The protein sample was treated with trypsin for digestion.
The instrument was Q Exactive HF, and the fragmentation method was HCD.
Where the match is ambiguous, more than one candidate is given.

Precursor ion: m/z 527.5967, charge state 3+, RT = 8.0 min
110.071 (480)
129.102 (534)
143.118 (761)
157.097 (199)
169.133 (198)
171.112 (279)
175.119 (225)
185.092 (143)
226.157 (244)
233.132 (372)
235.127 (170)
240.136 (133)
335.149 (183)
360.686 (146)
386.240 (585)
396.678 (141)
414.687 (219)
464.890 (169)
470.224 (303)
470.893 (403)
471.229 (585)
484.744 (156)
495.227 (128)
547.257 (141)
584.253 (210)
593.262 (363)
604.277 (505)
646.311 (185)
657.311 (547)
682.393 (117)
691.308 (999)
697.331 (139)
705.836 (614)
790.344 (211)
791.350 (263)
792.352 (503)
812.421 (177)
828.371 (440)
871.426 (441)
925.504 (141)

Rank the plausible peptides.
AVPKEDIHSGGGGGGSR - 99%

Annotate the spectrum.
691.308	y9
143.118	a2
705.836	y15^2
471.229	y11^2
657.311	y14^2
604.277	y8
110.071	imm H
828.371	y10
470.893	y15^3
593.262	y13^2
470.224	internal PKED
171.112	b2
175.119	y1
414.687	y10^2
584.253	y13-H2O^2
547.257	y7
697.331	y15-NH3^2